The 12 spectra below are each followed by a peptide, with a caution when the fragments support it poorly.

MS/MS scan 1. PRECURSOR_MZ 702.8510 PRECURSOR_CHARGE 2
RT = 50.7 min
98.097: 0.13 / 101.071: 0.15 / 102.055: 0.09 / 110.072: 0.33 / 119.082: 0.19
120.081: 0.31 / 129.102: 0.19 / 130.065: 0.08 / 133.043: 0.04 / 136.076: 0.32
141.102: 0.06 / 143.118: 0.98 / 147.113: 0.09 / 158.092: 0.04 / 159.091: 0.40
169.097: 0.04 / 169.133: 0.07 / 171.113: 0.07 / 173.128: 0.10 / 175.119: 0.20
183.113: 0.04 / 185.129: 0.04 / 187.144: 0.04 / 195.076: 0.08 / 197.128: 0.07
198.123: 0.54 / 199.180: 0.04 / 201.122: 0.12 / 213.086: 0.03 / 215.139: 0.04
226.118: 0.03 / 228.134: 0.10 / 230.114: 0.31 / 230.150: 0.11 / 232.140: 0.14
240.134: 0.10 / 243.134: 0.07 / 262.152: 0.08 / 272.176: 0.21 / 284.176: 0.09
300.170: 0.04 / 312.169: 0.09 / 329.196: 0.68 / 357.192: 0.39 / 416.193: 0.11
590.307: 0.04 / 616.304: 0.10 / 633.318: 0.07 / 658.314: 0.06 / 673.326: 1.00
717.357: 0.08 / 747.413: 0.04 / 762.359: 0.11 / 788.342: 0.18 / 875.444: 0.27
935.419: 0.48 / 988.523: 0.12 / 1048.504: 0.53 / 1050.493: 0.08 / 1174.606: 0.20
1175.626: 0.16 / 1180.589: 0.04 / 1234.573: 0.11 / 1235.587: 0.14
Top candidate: [+57.0215]-IWIFDGPTGEGR
Confidence: 85%
Mods: carbamidomethylation on the N-terminus
Molecular formula: C64H93N17O19
Mass error: +2.9 ppm
Matched intensity: 52%
From protein: WD repeat-containing protein 36 (WDR36, Q8NI36)
Peak identities:
ion	m/z
y7	673.326
a1	143.118
a2	329.196
y10	1048.504
y9	935.419
imm. W	159.091
b2	357.192
imm. F	120.081
internal WI-CO	272.176
y1	175.119
y11 isotope	1235.587
y2	232.140
y11	1234.573
y6	616.304
imm. E	102.055
b1	171.113
y1-NH3	158.092
internal WI	300.170

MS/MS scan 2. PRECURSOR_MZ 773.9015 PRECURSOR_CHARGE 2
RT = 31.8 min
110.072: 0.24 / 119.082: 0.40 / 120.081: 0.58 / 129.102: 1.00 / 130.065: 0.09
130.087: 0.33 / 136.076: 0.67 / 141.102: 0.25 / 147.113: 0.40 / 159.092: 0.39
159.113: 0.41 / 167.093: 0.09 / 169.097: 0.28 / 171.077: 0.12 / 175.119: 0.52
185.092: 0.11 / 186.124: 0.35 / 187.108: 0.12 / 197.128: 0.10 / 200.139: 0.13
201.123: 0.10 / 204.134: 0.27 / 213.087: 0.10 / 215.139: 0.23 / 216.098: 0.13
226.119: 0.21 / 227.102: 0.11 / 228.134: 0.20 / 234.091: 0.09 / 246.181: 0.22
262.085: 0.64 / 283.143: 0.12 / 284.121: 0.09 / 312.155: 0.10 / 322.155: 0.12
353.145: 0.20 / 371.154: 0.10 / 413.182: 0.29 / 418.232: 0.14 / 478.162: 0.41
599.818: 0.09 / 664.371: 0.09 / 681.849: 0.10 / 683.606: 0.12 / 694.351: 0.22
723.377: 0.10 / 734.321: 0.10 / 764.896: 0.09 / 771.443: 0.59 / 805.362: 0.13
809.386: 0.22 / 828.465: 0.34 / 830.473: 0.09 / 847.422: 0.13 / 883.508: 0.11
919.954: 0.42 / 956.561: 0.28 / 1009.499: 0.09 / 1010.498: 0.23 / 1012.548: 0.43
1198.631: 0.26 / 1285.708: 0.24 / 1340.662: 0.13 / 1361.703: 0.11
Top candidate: TC[+57.0215]TDIK[+57.0215]PEWLVK
Confidence: 65%
Also possible: TC[+57.0215]TDIKPE[+57.0215]WLVK, probability 5%
The site of the modification is ambiguous.
Peak identities for the first candidate:
ion	m/z
y1-H2O	129.102
b2	262.085
y6	771.443
b4	478.162
y1	147.113
imm. W	159.092
y1-NH3	130.087
internal PEW	413.182
y7	956.561
y10	1285.708
y2	246.181
y11++	723.377
a2	234.091
prec-H2O++	764.896

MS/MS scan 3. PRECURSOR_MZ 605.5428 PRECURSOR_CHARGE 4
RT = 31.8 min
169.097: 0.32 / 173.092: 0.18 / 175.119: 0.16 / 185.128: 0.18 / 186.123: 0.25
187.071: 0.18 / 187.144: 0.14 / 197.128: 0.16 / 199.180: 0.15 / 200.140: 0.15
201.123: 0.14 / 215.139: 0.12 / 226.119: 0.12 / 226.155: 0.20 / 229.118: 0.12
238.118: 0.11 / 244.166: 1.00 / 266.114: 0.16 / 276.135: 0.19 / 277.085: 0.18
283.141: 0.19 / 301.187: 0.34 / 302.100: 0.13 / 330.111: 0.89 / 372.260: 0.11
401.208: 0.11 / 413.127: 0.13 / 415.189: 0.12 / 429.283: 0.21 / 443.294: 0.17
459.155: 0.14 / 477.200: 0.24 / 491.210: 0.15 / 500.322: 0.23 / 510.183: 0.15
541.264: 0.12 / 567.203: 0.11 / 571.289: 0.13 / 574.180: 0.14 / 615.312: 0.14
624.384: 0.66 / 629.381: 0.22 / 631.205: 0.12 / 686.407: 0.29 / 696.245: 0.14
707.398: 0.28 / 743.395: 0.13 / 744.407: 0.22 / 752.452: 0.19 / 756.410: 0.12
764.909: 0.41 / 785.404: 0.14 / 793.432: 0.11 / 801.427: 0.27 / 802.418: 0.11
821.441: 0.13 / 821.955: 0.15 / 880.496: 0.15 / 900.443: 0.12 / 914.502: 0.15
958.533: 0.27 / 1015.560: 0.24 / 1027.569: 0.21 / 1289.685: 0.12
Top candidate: EAM[+15.9949]EDGEIDGNKVTLDWAK[+57.0215]PK
Confidence: 40%
Also possible: EAM[+15.9949]EDGEIDGNKVTLD[+57.0215]WAKPK, probability 30%
The site of the modification is ambiguous.
Peak identities for the first candidate:
ion	m/z
y2	244.166
b3-H2O	330.111
y13++	764.909
y5	686.407
y12++	707.398
y6	801.427
y8	1015.560
y4	500.322
y3	429.283
y2-H2O	226.155
a2	173.092
y7	914.502
b4-H2O	459.155
b5-H2O	574.180
internal EDG	302.100
b6-H2O	631.205

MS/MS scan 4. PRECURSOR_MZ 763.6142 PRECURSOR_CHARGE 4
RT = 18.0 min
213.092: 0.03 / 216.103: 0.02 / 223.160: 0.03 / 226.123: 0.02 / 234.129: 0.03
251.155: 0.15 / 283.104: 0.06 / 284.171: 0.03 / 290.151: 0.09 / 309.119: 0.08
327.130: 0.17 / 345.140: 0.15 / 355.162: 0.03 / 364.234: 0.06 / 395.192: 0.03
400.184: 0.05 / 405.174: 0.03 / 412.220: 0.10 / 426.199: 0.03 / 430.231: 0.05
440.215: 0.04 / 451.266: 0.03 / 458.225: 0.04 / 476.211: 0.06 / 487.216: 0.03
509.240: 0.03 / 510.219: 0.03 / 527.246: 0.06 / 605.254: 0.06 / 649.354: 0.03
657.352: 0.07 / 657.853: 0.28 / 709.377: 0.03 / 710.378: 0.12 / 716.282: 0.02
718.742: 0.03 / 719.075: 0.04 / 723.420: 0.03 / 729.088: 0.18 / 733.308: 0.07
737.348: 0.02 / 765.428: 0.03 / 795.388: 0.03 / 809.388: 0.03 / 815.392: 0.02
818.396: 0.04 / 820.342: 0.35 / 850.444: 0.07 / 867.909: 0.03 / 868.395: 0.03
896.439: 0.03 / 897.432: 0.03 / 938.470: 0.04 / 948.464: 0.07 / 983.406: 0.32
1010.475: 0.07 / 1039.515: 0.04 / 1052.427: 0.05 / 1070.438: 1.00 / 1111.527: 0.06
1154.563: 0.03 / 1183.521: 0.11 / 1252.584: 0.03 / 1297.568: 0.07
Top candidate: [+57.0215]-NSSYVHGGVDASGKPQEAVYGQNDIHHK
Confidence: 10%
Also possible: NSSYVH[+57.0215]GGVDASGKPQEAVYGQNDIHHK, probability 10%; NSSYVHGGVDASGK[+57.0215]PQEAVYGQNDIHHK, probability 10%
The site of the modification is ambiguous.
Peak identities for the first candidate:
ion	m/z
y8	948.464
y9	1111.527
y14++	818.396
y14-H2O++	809.388
y2	284.171
y23+++	815.392

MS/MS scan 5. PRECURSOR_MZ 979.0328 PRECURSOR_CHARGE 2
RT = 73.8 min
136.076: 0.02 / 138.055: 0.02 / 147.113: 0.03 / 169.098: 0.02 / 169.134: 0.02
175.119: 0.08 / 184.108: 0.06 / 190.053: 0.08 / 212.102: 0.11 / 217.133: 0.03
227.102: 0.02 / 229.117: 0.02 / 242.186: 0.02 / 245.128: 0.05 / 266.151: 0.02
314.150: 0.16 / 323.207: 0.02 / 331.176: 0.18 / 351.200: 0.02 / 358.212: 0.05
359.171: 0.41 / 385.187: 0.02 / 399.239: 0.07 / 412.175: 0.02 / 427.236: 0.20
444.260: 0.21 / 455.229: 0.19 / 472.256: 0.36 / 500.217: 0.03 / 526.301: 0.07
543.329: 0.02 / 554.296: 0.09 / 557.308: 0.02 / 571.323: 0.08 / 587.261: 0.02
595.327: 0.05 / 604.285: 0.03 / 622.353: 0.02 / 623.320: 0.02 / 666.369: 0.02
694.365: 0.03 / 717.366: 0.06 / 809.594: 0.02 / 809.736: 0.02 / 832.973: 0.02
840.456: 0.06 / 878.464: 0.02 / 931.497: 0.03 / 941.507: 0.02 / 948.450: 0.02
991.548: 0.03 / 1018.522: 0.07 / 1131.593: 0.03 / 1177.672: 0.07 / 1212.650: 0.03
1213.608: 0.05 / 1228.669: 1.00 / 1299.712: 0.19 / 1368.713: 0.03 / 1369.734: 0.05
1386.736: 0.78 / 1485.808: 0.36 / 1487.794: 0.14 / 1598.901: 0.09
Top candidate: [+57.0215]-GPFLVSAPLSTIINWER
Confidence: 70%
Peak identities:
ion	m/z
y10	1228.669
y12	1386.736
b3	359.171
b4	472.256
y13	1485.808
a4	444.260
y11	1299.712
a3	331.176
b2	212.102
y14	1598.901
y1	175.119
b5	571.323
y8	1018.522
y5	717.366
a2	184.108
internal PF	245.128
internal PFL	358.212
y7	931.497
y12-H2O	1368.713
y4	604.285
internal PF-CO	217.133
y4-NH3	587.261
a5	543.329
y9-H2O++	557.308
internal AP	169.098

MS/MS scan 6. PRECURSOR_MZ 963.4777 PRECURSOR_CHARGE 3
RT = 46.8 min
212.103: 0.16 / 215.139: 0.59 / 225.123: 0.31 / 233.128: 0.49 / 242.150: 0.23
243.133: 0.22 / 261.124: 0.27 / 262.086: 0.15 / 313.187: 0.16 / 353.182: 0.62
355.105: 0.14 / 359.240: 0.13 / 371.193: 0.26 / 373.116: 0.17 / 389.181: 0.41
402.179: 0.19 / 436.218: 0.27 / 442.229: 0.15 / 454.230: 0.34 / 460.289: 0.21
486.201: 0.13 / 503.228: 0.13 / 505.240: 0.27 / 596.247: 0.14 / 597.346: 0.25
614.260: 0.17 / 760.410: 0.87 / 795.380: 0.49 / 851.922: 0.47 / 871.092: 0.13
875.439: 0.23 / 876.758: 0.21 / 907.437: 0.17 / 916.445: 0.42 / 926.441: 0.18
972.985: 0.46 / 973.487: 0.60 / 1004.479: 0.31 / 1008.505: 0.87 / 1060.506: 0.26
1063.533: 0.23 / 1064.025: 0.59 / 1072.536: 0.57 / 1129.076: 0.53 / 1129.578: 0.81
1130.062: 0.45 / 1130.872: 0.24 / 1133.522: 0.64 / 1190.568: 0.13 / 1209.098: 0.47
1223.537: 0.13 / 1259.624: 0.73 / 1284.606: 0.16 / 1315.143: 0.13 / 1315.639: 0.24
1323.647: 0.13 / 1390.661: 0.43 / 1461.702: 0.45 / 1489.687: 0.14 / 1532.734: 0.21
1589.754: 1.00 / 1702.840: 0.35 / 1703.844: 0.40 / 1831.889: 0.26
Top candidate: ELQTC[+71.0371]LQGLELGAAEKEEDYHTALR
Confidence: 70%
Peak identities:
ion	m/z
y14	1589.754
y6	760.410
y22++	1259.624
y9	1133.522
b3-H2O	353.182
y17++ isotope	973.487
a2	215.139
y14++	795.380
y21++	1209.098
y15++	851.922
y17++	972.985
y12	1461.702
y11	1390.661
y16++	916.445
y15 isotope	1703.844
y15	1702.840
b4-H2O	454.230
y8	1004.479
b2-H2O	225.123
b3	371.193
y16	1831.889
y5	597.346
y23-NH3++ isotope	1315.639
internal LQ	242.150
y7	875.439
b2	243.133
y4	460.289
y13	1532.734
internal YHT	402.179
b8-H2O	926.441
y16-H2O++	907.437
internal LGAA	313.187
y23++	1323.647
y3	359.240
y23-NH3++	1315.143

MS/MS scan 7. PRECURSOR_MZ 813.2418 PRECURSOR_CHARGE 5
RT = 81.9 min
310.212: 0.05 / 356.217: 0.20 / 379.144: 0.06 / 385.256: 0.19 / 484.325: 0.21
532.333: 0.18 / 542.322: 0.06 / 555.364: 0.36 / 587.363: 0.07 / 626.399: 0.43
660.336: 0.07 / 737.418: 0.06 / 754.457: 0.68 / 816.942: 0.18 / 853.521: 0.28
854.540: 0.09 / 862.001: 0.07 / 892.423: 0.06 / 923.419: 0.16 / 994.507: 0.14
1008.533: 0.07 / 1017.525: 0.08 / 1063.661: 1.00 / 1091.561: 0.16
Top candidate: LLEVSPGPQLAQHVYPFSSLQC[+57.0215]FASLQPLVQAAVLPR at M+1
Confidence: 85%
Mods: carbamidomethylation on C22
Molecular formula: C187H294N48O51S
Matched intensity: 82%
From protein: Protein PML (PML, P29590)
Peak identities:
ion	m/z
y10	1063.661
y7	754.457
y6	626.399
y5	555.364
y8	853.521
y4	484.325
b3	356.217
y3	385.256
y10++	532.333
b15++	816.942
b19-NH3++	1017.525
internal PFSSLQ	660.336
internal C[+57.0215]FA	379.144
b5	542.322
internal PLV	310.212

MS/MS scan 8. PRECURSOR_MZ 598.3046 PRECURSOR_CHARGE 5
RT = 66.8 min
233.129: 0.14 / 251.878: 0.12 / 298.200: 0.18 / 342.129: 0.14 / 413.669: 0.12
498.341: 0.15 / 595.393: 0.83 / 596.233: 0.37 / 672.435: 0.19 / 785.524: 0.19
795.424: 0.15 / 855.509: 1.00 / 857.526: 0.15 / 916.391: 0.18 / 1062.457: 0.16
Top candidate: HEEEAFTAFTPAPEDSLASVPYPPLLR at M+3
Confidence: 60%
Peak identities:
ion	m/z
y7	855.509
y5	595.393
b5	596.233
y5++	298.200
b9	1062.457
y4	498.341
internal PED	342.129
b7-H2O++	413.669

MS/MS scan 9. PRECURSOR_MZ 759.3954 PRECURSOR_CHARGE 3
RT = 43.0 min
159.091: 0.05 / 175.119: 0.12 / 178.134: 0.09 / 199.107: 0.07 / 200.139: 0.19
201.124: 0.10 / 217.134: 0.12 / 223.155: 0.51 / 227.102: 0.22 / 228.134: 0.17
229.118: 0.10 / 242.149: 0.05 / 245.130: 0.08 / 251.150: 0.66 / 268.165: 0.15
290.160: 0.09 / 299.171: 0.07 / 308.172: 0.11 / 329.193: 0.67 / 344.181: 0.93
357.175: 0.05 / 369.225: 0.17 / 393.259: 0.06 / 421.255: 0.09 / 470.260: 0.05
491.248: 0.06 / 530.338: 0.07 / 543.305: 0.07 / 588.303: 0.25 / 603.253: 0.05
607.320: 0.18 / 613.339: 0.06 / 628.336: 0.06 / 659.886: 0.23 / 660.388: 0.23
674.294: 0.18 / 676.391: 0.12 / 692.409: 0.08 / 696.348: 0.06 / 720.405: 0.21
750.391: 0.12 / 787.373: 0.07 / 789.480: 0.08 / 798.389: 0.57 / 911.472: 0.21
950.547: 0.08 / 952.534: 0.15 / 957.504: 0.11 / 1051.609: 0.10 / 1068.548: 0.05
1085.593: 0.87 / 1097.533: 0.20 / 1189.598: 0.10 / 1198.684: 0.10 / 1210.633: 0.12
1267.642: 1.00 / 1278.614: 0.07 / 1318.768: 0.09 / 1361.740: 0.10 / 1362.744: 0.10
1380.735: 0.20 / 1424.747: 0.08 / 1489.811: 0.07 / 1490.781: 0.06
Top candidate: [+57.0215]-VAASC[+57.0215]GAIQYIPTELDQVRK
Confidence: 40%
Peak identities:
ion	m/z
y9	1085.593
a2	200.139
b7	674.294
b2	228.134
y11 isotope	1362.744
y11	1361.740
y10	1198.684
y9++	543.305
y4	530.338
b3	299.171
y12	1489.811
b8	787.373
y5-NH3	628.336
b6	603.253
y9-NH3	1068.548

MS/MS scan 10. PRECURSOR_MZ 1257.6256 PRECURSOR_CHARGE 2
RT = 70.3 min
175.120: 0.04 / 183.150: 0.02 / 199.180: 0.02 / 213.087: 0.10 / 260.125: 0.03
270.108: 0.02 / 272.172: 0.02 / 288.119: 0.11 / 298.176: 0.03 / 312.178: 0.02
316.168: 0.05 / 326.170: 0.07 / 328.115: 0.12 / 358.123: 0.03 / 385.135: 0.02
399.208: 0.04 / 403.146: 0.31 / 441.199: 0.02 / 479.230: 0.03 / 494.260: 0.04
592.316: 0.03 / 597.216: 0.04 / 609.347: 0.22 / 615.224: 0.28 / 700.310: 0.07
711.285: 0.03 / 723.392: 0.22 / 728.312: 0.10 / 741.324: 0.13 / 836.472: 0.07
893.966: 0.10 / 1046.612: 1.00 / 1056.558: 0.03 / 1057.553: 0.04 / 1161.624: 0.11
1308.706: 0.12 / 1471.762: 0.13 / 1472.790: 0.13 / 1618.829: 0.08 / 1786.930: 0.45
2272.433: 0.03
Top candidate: [+57.0215]-TEDPDLPAFYFDPLINPISHR
Confidence: 55%
Also possible: TE[+57.0215]DPDLPAFYFDPLINPISHR, probability 15%
The site of the modification is ambiguous.
Peak identities for the first candidate:
ion	m/z
y9	1046.612
y15	1786.930
b3	403.146
b5	615.224
y5	609.347
y6	723.392
internal PAFYFD	741.324
y12	1471.762
y11	1308.706
internal DPD	328.115
b2	288.119
y10	1161.624
b6	728.312
internal DP	213.087
y15++	893.966
y13	1618.829
y7	836.472
a6	700.310
internal PDL	326.170
y3	399.208
b5-H2O	597.216
internal PDLPA	494.260
y1	175.120
a2	260.125
internal PIS	298.176
y18++	1056.558
internal PAFY	479.230
y5-NH3	592.316
y2	312.178
internal DPDL	441.199
b2-H2O	270.108
b3-H2O	385.135

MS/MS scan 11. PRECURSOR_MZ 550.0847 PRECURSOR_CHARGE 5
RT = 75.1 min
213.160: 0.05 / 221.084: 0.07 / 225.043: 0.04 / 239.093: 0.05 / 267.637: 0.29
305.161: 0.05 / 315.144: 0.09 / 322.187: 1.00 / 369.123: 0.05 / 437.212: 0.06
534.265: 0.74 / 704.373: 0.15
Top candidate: unknown

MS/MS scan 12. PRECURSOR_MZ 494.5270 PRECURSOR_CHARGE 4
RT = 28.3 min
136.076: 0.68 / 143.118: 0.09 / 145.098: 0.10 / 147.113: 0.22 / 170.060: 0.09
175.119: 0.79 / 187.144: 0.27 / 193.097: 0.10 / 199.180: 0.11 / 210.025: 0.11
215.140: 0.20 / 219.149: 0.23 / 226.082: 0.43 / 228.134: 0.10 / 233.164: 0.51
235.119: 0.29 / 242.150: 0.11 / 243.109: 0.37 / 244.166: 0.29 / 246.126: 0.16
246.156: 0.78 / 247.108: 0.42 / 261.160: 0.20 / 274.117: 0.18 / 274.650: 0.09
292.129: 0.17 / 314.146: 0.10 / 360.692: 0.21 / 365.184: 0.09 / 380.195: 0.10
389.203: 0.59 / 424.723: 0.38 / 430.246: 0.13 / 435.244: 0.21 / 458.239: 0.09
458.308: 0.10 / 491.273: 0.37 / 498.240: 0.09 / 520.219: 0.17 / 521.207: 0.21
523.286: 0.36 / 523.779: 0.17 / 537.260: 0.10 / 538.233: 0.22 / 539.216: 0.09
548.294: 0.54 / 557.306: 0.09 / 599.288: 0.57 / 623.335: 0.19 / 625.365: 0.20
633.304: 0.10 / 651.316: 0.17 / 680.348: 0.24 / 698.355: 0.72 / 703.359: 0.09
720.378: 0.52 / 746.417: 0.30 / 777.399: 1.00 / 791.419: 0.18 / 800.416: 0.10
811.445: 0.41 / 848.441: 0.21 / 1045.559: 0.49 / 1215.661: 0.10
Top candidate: unassigned

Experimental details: This sample is of Homo sapiens origin. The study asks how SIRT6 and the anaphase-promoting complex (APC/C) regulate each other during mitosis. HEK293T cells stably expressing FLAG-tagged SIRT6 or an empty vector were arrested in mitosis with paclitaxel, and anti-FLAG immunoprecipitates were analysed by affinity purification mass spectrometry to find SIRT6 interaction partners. Recorded for this sample: strain: HEK293T; material: cells; treatment: paclitaxel (mitotic arrest); time: mitosis; medium: DMEM with 10% fetal bovine serum; extract: anti-FLAG immunoprecipitation, in-gel digest. The protein sample was treated with trypsin for digestion. The measurements used Q Exactive HF as the mass spectrometer and HCD for fragmentation.